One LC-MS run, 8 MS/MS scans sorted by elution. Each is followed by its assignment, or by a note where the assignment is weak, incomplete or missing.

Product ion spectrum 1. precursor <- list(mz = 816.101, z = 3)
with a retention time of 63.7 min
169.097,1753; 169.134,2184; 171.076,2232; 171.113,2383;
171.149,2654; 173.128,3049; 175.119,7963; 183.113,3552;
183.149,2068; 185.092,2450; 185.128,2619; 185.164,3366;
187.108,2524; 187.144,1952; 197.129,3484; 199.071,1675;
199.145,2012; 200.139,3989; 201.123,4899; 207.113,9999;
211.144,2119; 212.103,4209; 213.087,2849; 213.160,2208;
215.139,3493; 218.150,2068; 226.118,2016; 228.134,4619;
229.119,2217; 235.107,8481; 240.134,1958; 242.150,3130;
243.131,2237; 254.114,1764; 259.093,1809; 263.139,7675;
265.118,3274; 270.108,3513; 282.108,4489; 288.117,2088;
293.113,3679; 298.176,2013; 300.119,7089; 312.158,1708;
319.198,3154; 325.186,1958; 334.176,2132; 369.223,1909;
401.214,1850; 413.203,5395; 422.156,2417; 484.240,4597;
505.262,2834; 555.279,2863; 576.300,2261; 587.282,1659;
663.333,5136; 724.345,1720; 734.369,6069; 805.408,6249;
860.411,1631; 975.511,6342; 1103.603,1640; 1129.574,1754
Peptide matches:
1. QVVQLQEELDIDVLVHGEPER at M+1 (confidence 0.35)
2. anything else (confidence 0.65)
Precursor neutral mass: 2445.281 Da (M+1 peak)
Fragment assignments:
169.097,1753 none; 169.134,2184 none; 171.076,2232 none; 171.113,2383 none;
171.149,2654 none; 173.128,3049 none; 175.119,7963 y1; 183.113,3552 none;
183.149,2068 none; 185.092,2450 none; 185.128,2619 none; 185.164,3366 none;
187.108,2524 none; 187.144,1952 none; 197.129,3484 none; 199.071,1675 none;
199.145,2012 none; 200.139,3989 a2; 201.123,4899 none; 207.113,9999 none;
211.144,2119 none; 212.103,4209 none; 213.087,2849 none; 213.160,2208 none;
215.139,3493 none; 218.150,2068 none; 226.118,2016 none; 228.134,4619 b2;
229.119,2217 none; 235.107,8481 none; 240.134,1958 none; 242.150,3130 none;
243.131,2237 none; 254.114,1764 none; 259.093,1809 none; 263.139,7675 none;
265.118,3274 none; 270.108,3513 none; 282.108,4489 none; 288.117,2088 none;
293.113,3679 none; 298.176,2013 none; 300.119,7089 none; 312.158,1708 none;
319.198,3154 none; 325.186,1958 none; 334.176,2132 none; 369.223,1909 none;
401.214,1850 y3; 413.203,5395 none; 422.156,2417 none; 484.240,4597 none;
505.262,2834 none; 555.279,2863 none; 576.300,2261 none; 587.282,1659 y5;
663.333,5136 none; 724.345,1720 y6; 734.369,6069 none; 805.408,6249 none;
860.411,1631 none; 975.511,6342 none; 1103.603,1640 none; 1129.574,1754 none

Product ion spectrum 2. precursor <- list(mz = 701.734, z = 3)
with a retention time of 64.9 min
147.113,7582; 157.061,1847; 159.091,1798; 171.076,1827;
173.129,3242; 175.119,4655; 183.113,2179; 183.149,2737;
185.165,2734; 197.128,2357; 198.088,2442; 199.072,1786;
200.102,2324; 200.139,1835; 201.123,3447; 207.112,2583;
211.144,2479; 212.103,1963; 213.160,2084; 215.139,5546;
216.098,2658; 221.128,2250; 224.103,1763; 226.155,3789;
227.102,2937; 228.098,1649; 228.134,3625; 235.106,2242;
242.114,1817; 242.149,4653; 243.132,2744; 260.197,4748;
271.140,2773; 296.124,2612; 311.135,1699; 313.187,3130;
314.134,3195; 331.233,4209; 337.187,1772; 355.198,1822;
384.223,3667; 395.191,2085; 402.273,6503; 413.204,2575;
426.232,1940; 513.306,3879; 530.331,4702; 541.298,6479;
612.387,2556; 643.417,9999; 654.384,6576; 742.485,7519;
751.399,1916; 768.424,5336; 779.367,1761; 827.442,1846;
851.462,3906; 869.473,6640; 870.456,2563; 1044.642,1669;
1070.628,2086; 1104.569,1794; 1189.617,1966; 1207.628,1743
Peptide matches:
1. IGAAAAAFYHQFILRAAAIK (confidence 0.80)
2. anything else (confidence 0.20)
Precursor neutral mass: 2102.180 Da
Fragment assignments:
147.113,7582 y1; 157.061,1847 none; 159.091,1798 none; 171.076,1827 none;
173.129,3242 none; 175.119,4655 none; 183.113,2179 none; 183.149,2737 none;
185.165,2734 none; 197.128,2357 none; 198.088,2442 none; 199.072,1786 none;
200.102,2324 internal-GAA; 200.139,1835 none; 201.123,3447 none; 207.112,2583 none;
211.144,2479 none; 212.103,1963 none; 213.160,2084 none; 215.139,5546 none;
216.098,2658 none; 221.128,2250 none; 224.103,1763 none; 226.155,3789 none;
227.102,2937 none; 228.098,1649 none; 228.134,3625 none; 235.106,2242 none;
242.114,1817 none; 242.149,4653 b3; 243.132,2744 none; 260.197,4748 y2;
271.140,2773 internal-GAAA; 296.124,2612 none; 311.135,1699 none; 313.187,3130 b4;
314.134,3195 none; 331.233,4209 y3; 337.187,1772 none; 355.198,1822 none;
384.223,3667 b5; 395.191,2085 none; 402.273,6503 y4; 413.204,2575 none;
426.232,1940 none; 513.306,3879 none; 530.331,4702 none; 541.298,6479 none;
612.387,2556 y6-NH3; 643.417,9999 none; 654.384,6576 none; 742.485,7519 y7;
751.399,1916 none; 768.424,5336 none; 779.367,1761 none; 827.442,1846 none;
851.462,3906 b16++; 869.473,6640 none; 870.456,2563 none; 1044.642,1669 none;
1070.628,2086 none; 1104.569,1794 none; 1189.617,1966 none; 1207.628,1743 none

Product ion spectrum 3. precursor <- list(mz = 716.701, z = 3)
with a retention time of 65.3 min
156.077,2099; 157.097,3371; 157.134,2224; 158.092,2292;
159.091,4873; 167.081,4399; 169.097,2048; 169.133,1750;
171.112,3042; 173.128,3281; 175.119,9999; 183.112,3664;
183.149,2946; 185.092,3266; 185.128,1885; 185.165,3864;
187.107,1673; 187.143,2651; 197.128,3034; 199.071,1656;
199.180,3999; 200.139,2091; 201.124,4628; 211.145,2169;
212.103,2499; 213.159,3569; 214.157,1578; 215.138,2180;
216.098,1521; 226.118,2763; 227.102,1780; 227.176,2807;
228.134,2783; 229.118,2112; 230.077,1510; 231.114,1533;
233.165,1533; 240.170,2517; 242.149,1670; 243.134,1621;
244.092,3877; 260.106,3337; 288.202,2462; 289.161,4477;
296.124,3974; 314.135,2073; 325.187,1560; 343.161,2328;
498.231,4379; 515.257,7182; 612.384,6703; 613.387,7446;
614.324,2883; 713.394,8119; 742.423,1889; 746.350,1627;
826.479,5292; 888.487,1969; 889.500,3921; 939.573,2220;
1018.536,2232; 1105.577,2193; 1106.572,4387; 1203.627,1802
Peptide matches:
1. (cam)-KINDYC(cam)VMQLIVVPENR (confidence 0.15)
2. (cam)-KLNDYC(cam)VMQLIVVPENR (confidence 0.15)
3. anything else (confidence 0.70)
Precursor neutral mass: 2147.081 Da
Fragment assignments (top candidate):
156.077,2099 none; 157.097,3371 none; 157.134,2224 none; 158.092,2292 y1-NH3;
159.091,4873 none; 167.081,4399 none; 169.097,2048 none; 169.133,1750 none;
171.112,3042 none; 173.128,3281 none; 175.119,9999 y1; 183.112,3664 none;
183.149,2946 none; 185.092,3266 none; 185.128,1885 none; 185.165,3864 none;
187.107,1673 none; 187.143,2651 none; 197.128,3034 none; 199.071,1656 none;
199.180,3999 none; 200.139,2091 none; 201.124,4628 none; 211.145,2169 none;
212.103,2499 none; 213.159,3569 none; 214.157,1578 none; 215.138,2180 none;
216.098,1521 none; 226.118,2763 none; 227.102,1780 none; 227.176,2807 none;
228.134,2783 none; 229.118,2112 none; 230.077,1510 none; 231.114,1533 none;
233.165,1533 none; 240.170,2517 none; 242.149,1670 none; 243.134,1621 none;
244.092,3877 none; 260.106,3337 none; 288.202,2462 none; 289.161,4477 y2;
296.124,3974 none; 314.135,2073 none; 325.187,1560 none; 343.161,2328 internal-IND;
498.231,4379 y4-NH3; 515.257,7182 y4; 612.384,6703 none; 613.387,7446 none;
614.324,2883 y5; 713.394,8119 y6; 742.423,1889 none; 746.350,1627 none;
826.479,5292 y7; 888.487,1969 none; 889.500,3921 none; 939.573,2220 none;
1018.536,2232 none; 1105.577,2193 none; 1106.572,4387 none; 1203.627,1802 none

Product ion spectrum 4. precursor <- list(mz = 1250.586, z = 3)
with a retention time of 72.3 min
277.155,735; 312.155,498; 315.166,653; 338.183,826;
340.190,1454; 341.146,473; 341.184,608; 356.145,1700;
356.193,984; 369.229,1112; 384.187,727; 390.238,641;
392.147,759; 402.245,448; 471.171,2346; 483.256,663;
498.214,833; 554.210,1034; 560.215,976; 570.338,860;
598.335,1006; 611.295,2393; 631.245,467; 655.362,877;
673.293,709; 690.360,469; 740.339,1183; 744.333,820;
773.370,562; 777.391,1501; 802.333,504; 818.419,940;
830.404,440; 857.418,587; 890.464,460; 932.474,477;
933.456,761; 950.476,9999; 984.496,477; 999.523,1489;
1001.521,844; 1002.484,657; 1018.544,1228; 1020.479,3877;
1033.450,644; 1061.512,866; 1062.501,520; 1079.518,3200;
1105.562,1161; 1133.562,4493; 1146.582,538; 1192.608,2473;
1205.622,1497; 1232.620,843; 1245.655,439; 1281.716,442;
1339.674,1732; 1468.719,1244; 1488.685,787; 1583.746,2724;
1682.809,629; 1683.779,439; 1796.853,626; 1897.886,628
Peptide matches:
1. YLLAHGYSDIPEEDTFTNVDEFLEPLELC(cam)YR at M+1 (confidence 0.99)
Elemental formula: C170H246N38O56S
Theoretical neutral mass: 3747.7291 Da
Precursor neutral mass: 3748.736 Da (M+1 peak)
Residues whose order the peaks leave open: Y1-L2, A4-H5, S8-D9, P11-F16, P25-L26, Y30-R31
Fragment assignments:
277.155,735 b2; 312.155,498 none; 315.166,653 internal-TNV; 338.183,826 y2;
340.190,1454 none; 341.146,473 none; 341.184,608 none; 356.145,1700 internal-PEE;
356.193,984 none; 369.229,1112 none; 384.187,727 none; 390.238,641 b3;
392.147,759 internal-DEF; 402.245,448 none; 471.171,2346 internal-PEED; 483.256,663 none;
498.214,833 y3; 554.210,1034 none; 560.215,976 none; 570.338,860 a5;
598.335,1006 b5; 611.295,2393 y4; 631.245,467 none; 655.362,877 b6;
673.293,709 none; 690.360,469 none; 740.339,1183 y5; 744.333,820 none;
773.370,562 none; 777.391,1501 none; 802.333,504 none; 818.419,940 b7;
830.404,440 none; 857.418,587 none; 890.464,460 none; 932.474,477 y7-H2O;
933.456,761 y7-NH3; 950.476,9999 y7; 984.496,477 none; 999.523,1489 none;
1001.521,844 none; 1002.484,657 none; 1018.544,1228 none; 1020.479,3877 b9;
1033.450,644 none; 1061.512,866 y8-H2O; 1062.501,520 y8-NH3; 1079.518,3200 y8;
1105.562,1161 a10; 1133.562,4493 b10; 1146.582,538 none; 1192.608,2473 y9;
1205.622,1497 none; 1232.620,843 none; 1245.655,439 none; 1281.716,442 none;
1339.674,1732 y10; 1468.719,1244 y11; 1488.685,787 none; 1583.746,2724 y12;
1682.809,629 y13; 1683.779,439 none; 1796.853,626 y14; 1897.886,628 y15

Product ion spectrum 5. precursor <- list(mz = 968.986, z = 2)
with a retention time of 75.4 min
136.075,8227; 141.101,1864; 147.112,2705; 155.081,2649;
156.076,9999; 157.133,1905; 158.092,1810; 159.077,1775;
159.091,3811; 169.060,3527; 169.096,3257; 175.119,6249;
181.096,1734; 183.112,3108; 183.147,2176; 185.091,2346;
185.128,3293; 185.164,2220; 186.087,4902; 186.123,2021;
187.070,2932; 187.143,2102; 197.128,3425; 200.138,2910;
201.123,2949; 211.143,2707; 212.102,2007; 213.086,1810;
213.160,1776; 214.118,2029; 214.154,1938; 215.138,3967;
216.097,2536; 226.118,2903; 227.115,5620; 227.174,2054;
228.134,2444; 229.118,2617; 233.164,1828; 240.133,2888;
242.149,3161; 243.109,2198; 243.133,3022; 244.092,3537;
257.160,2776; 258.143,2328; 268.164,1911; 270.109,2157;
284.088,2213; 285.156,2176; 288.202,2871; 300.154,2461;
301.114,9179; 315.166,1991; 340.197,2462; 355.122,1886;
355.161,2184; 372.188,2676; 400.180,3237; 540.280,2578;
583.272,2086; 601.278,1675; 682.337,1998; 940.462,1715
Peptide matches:
1. GQDAGGVLDAIGETIAEIAH (confidence 0.50)
2. anything else (confidence 0.50)
Precursor neutral mass: 1935.957 Da
Fragment assignments:
136.075,8227 none; 141.101,1864 none; 147.112,2705 none; 155.081,2649 none;
156.076,9999 y1; 157.133,1905 none; 158.092,1810 a2; 159.077,1775 none;
159.091,3811 none; 169.060,3527 b2-NH3; 169.096,3257 none; 175.119,6249 none;
181.096,1734 none; 183.112,3108 none; 183.147,2176 none; 185.091,2346 none;
185.128,3293 none; 185.164,2220 none; 186.087,4902 b2; 186.123,2021 none;
187.070,2932 none; 187.143,2102 none; 197.128,3425 none; 200.138,2910 none;
201.123,2949 none; 211.143,2707 none; 212.102,2007 none; 213.086,1810 none;
213.160,1776 none; 214.118,2029 internal-GGV; 214.154,1938 none; 215.138,3967 none;
216.097,2536 none; 226.118,2903 none; 227.115,5620 y2; 227.174,2054 none;
228.134,2444 none; 229.118,2617 none; 233.164,1828 none; 240.133,2888 none;
242.149,3161 internal-AIG; 243.109,2198 none; 243.133,3022 none; 244.092,3537 internal-DAG;
257.160,2776 none; 258.143,2328 none; 268.164,1911 none; 270.109,2157 none;
284.088,2213 b3-NH3; 285.156,2176 internal-AGGV; 288.202,2871 none; 300.154,2461 internal-LDA;
301.114,9179 b3; 315.166,1991 none; 340.197,2462 y3; 355.122,1886 b4-NH3;
355.161,2184 none; 372.188,2676 none; 400.180,3237 none; 540.280,2578 y5;
583.272,2086 none; 601.278,1675 none; 682.337,1998 none; 940.462,1715 none

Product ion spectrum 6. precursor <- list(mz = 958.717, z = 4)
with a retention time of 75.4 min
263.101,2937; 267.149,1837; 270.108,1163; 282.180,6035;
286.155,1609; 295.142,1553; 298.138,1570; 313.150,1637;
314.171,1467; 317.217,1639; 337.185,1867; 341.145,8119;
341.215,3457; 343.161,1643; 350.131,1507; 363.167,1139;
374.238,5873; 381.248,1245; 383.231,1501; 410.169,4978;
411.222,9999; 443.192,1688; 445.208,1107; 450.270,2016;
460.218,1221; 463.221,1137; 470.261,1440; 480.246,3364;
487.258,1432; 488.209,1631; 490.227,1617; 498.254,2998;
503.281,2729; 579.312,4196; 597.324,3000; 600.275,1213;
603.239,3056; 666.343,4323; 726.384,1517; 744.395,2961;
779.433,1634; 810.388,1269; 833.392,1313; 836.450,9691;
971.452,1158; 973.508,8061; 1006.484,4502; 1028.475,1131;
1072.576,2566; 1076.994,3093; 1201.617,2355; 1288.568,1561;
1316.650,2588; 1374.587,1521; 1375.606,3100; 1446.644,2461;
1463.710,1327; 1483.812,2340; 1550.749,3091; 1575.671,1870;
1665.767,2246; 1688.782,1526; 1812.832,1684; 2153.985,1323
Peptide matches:
1. VVPALESVFFDLNFTPNEFDSFDEVHGLYEGGIK (confidence 0.99)
Elemental formula: C179H255N39O55
Theoretical neutral mass: 3830.8356 Da
Precursor neutral mass: 3830.839 Da
Residues whose order the peaks leave open: V1-T15, G32-K34
Fragment assignments:
263.101,2937 none; 267.149,1837 none; 270.108,1163 none; 282.180,6035 internal-PAL;
286.155,1609 none; 295.142,1553 internal-TPN-H2O; 298.138,1570 none; 313.150,1637 internal-TPN;
314.171,1467 internal-ALE; 317.217,1639 y3; 337.185,1867 none; 341.145,8119 internal-PNE;
341.215,3457 none; 343.161,1643 internal-DLN; 350.131,1507 internal-FDS; 363.167,1139 internal-NFT;
374.238,5873 y4; 381.248,1245 internal-VPAL; 383.231,1501 none; 410.169,4978 internal-FFD;
411.222,9999 internal-PALE; 443.192,1688 none; 445.208,1107 none; 450.270,2016 none;
460.218,1221 internal-NFTP; 463.221,1137 internal-ESVF; 470.261,1440 none; 480.246,3364 none;
487.258,1432 y9++; 488.209,1631 internal-PNEF; 490.227,1617 internal-FDLN; 498.254,2998 internal-PALES;
503.281,2729 y5; 579.312,4196 none; 597.324,3000 internal-PALESV; 600.275,1213 none;
603.239,3056 internal-PNEFD; 666.343,4323 y6; 726.384,1517 none; 744.395,2961 none;
779.433,1634 y7; 810.388,1269 none; 833.392,1313 y15++; 836.450,9691 y8;
971.452,1158 y17++; 973.508,8061 y9; 1006.484,4502 none; 1028.475,1131 y18++;
1072.576,2566 y10; 1076.994,3093 y19++; 1201.617,2355 y11; 1288.568,1561 none;
1316.650,2588 y12; 1374.587,1521 none; 1375.606,3100 none; 1446.644,2461 none;
1463.710,1327 y13; 1483.812,2340 none; 1550.749,3091 y14; 1575.671,1870 none;
1665.767,2246 y15; 1688.782,1526 none; 1812.832,1684 y16; 2153.985,1323 none

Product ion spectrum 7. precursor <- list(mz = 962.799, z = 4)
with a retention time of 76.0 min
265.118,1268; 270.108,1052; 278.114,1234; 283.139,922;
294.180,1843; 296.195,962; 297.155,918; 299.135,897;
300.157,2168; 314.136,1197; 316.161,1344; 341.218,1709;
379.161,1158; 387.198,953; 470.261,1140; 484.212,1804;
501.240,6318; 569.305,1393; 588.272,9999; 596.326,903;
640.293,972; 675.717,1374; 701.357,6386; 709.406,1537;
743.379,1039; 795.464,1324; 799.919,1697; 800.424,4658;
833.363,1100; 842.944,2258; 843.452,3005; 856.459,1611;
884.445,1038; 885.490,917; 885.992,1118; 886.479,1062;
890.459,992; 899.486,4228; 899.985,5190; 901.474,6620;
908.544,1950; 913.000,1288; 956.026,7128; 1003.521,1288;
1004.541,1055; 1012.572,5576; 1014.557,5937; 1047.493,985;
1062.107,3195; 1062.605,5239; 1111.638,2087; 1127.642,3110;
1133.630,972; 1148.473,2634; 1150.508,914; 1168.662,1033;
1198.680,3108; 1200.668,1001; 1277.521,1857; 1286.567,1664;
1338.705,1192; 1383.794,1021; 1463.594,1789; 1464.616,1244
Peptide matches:
1. AKPHTIFLPQHIDADLILVVLSGK(carb)AILTVLSPNDR (confidence 0.90)
Elemental formula: C176H291N47O49
Theoretical neutral mass: 3847.1724 Da
Precursor neutral mass: 3847.167 Da
Residues whose order the peaks leave open: A1-L8, P9-I12, D13-D15, L21-K24, P32-R35
Fragment assignments:
265.118,1268 none; 270.108,1052 none; 278.114,1234 none; 283.139,922 none;
294.180,1843 none; 296.195,962 none; 297.155,918 none; 299.135,897 internal-SPN;
300.157,2168 internal-IDA; 314.136,1197 none; 316.161,1344 internal-SGK(carb); 341.218,1709 none;
379.161,1158 none; 387.198,953 internal-SGK(carb)A; 470.261,1140 none; 484.212,1804 y4-NH3;
501.240,6318 y4; 569.305,1393 none; 588.272,9999 y5; 596.326,903 none;
640.293,972 none; 675.717,1374 none; 701.357,6386 y6; 709.406,1537 internal-PHTIFL;
743.379,1039 none; 795.464,1324 none; 799.919,1697 none; 800.424,4658 y7;
833.363,1100 none; 842.944,2258 b15++; 843.452,3005 b15++ isotope; 856.459,1611 none;
884.445,1038 y8-NH3; 885.490,917 none; 885.992,1118 none; 886.479,1062 none;
890.459,992 none; 899.486,4228 b16++; 899.985,5190 b16++ isotope; 901.474,6620 y8;
908.544,1950 b8; 913.000,1288 none; 956.026,7128 b17++; 1003.521,1288 none;
1004.541,1055 none; 1012.572,5576 b18++; 1014.557,5937 y9; 1047.493,985 none;
1062.107,3195 b19++; 1062.605,5239 b19++ isotope; 1111.638,2087 b20++; 1127.642,3110 y10;
1133.630,972 none; 1148.473,2634 none; 1150.508,914 none; 1168.662,1033 none;
1198.680,3108 y11; 1200.668,1001 none; 1277.521,1857 none; 1286.567,1664 none;
1338.705,1192 none; 1383.794,1021 b12; 1463.594,1789 none; 1464.616,1244 none

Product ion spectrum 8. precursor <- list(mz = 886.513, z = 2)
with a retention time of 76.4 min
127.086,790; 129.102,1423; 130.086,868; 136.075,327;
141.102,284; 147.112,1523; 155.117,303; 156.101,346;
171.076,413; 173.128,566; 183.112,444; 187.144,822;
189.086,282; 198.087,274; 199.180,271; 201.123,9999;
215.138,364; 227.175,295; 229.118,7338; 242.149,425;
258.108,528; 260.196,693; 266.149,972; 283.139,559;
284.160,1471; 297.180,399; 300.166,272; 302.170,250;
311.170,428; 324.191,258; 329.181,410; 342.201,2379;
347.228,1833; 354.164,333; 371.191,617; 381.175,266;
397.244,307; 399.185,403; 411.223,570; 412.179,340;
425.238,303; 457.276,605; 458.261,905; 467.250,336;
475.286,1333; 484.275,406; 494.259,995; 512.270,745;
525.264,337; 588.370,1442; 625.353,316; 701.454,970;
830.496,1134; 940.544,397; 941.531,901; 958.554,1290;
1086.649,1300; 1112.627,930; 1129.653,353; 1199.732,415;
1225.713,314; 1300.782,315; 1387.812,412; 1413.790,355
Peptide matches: unidentified
Precursor neutral mass: 1771.011 Da

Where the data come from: The proteins had been digested by trypsin. Fragmentation mode: HCD.